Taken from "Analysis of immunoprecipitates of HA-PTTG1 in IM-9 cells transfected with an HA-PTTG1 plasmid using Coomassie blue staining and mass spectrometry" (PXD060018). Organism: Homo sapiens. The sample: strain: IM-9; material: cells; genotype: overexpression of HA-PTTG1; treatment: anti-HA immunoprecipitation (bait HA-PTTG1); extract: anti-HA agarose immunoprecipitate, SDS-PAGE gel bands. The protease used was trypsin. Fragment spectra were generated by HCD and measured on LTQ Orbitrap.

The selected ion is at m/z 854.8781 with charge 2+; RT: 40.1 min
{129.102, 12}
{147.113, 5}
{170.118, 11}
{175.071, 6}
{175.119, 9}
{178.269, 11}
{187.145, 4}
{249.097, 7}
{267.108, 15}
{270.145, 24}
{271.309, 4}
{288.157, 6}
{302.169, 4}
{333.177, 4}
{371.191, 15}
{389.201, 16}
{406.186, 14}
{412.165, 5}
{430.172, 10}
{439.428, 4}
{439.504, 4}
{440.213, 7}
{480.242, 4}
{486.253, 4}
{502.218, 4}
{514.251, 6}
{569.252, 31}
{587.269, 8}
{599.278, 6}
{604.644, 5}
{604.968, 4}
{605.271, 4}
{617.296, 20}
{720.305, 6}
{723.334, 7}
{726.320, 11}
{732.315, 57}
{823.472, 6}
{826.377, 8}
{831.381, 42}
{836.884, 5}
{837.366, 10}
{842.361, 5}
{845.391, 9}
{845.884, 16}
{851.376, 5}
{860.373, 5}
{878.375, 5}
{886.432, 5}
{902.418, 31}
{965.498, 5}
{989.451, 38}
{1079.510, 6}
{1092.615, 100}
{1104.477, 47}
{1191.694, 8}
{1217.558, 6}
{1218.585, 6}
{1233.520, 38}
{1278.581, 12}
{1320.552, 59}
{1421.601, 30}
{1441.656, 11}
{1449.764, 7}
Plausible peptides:
1) SSLTSEDSAVYYC(+57.02)AR [near certain]
Modifications: carbamidomethylation on C13
Monoisotopic mass: 1707.7410 Da
Precursor mass error: +0.4 ppm
Intensity explained: 54%
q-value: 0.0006
Precursor neutral mass: 1707.742 Da
Peptide ends: one end was not made by the enzyme
Order not shown by the fragments: C13-A14
Assigned peaks: 175.12 = y1+, 406.19 = y3+, 569.25 = y4+, 732.32 = y5+, 831.38 = y6+, 902.42 = y7+, 989.45 = y8+, 1104.48 = y9+, 1233.52 = y10+, 1320.55 = y11+, 1421.60 = y12+, 175.07 = b2+, 288.16 = b3+, 389.20 = b4+, 720.31 = b7+, 878.38 = b9+, 270.15 = b3-H2O+, 371.19 = b4-H2O+, 587.27 = b6-H2O+, 302.17 = int. SLT